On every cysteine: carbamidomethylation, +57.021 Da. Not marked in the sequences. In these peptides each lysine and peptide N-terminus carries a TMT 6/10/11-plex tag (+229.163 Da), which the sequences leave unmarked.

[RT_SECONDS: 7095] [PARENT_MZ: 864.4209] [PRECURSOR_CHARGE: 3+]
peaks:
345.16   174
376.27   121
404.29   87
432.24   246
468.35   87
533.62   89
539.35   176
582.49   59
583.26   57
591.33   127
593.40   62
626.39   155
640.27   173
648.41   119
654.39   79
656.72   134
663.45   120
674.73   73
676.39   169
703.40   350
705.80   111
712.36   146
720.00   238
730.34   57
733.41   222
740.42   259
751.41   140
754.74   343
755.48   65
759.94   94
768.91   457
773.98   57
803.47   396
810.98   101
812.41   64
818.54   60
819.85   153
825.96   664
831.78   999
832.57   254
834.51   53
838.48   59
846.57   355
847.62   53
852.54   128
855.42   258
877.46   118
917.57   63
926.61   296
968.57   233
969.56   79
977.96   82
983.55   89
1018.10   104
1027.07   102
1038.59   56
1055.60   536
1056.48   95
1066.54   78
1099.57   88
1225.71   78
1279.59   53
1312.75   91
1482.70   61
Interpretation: IIHGSES[+79.9663]MDSGISLDNSYK (50%); or IIHGS[+79.9663]ESMDSGISLDNSYK (45%)
Positional isomers that this scan does not fully resolve.
Protein's organism: Homo sapiens
Fragment matches, assuming the first:
831.78	precursor-H3PO4^3+
1055.60	y7
768.91	b12^2+
803.47	b13-H2O^2+
703.40	b11-H2O^2+
926.61	b15^2+
740.42	y4
855.42	y5
720.00	b12-H3PO4^2+
968.57	y6
539.35	y2
640.27	b9^2+
626.39	y3
819.85	b14-H3PO4^2+
712.36	b11^2+
656.72	y10^2+
591.33	b9-H3PO4^2+
376.27	y1
663.45	b11-H3PO4^2+
877.46	b15-H3PO4^2+
1018.10	b17-H2O^2+
1027.07	b17^2+
1056.48	y7 M+1
759.94	b12-H2O^2+
1312.75	y10
983.55	b16^2+
1099.57	b18-H2O^2+
468.35	b7-H3PO4^2+
977.96	b17-H3PO4^2+
969.56	y6 M+1
1225.71	y9
1066.54	b8-H3PO4
674.73	b10-H2O^2+
812.41	b13^2+
917.57	b15-H2O^2+
593.40	b3
1038.59	y7-NH3
1279.59	b9

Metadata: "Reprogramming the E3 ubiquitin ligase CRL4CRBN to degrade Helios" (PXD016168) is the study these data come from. The sample was taken from Homo sapiens. Experimental condition: run type: fraction series; strain: Jurkat; material: cells; health: T-cell acute lymphoblastic leukemia cell line; time: 4 hours; tmt channels: vehicle (DMSO) x3, ALV1 1 µM, ALV2 1 µM; fraction: 9. Peptides were produced with trypsin as the protease. Which instrument and fragmentation? Orbitrap Fusion Lumos and CID. Fragments were measured at unit resolution, so match them within 0.5 m/z.